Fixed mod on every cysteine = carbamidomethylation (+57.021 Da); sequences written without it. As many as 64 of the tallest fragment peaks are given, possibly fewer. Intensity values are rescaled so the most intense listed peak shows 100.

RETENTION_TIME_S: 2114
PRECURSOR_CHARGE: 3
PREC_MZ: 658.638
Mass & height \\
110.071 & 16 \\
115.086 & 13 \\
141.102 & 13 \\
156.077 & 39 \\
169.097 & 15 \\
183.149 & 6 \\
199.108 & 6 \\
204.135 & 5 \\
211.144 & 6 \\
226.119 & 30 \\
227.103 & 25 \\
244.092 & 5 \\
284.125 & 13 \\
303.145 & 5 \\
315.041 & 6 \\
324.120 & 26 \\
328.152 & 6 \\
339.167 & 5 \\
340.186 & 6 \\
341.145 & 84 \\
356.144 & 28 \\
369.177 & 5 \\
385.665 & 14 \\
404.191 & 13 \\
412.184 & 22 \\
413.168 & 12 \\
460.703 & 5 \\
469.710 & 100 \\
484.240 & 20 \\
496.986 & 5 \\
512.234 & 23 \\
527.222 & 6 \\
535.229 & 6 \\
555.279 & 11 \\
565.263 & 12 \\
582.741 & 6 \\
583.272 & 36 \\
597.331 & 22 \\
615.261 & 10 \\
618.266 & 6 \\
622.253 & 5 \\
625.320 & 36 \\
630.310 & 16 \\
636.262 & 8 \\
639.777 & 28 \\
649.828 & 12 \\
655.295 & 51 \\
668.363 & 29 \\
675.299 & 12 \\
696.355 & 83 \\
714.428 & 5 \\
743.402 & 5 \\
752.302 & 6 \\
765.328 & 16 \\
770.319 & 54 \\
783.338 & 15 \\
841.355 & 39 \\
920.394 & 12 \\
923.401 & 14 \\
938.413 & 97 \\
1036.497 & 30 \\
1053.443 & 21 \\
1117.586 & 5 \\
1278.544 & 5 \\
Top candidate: LPEEGVAPQDPADGGHTFH (0.99)
Calculated mass: 1972.8915 Da; Intensity explained: 80%; Backbone bonds with an ion: 12 of 18; Organism: Homo sapiens; Neutral mass: 1972.892 Da; Residues whose order the peaks leave open: L1-P2, E4-V6, P8-Q9, G14-H16
Annotated peaks: [(110.071, "H immonium"), (141.102, "internal-AP-28"), (156.077, "y1"), (169.097, "internal-AP"), (183.149, "a2"), (199.108, "internal-PE-28"), (211.144, "b2"), (226.119, "internal-PQ"), (227.103, "internal-PE"), (244.092, "internal-QD"), (284.125, "internal-DPA"), (303.145, "y2"), (328.152, "y6^2"), (340.186, "b3"), (341.145, "internal-PQD"), (356.144, "internal-PEE"), (385.665, "y7^2"), (404.191, "y3"), (412.184, "internal-APQD"), (413.168, "internal-PEEG"), (460.703, "y9-18^2"), (469.710, "y9^2"), (512.234, "internal-PEEGV"), (527.222, "y10^2"), (535.229, "internal-PADGGH"), (582.741, "y11-17^2"), (583.272, "internal-PEEGVA"), (625.320, "b6"), (639.777, "y12^2"), (655.295, "y6"), (668.363, "a7"), (675.299, "y13^2"), (696.355, "b7"), (770.319, "y7"), (841.355, "y8"), (920.394, "y9-18"), (938.413, "y9"), (1036.497, "b10"), (1053.443, "y10"), (1278.544, "y12")]

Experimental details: Taxon: Homo sapiens. Spectra were acquired by HCD fragmentation.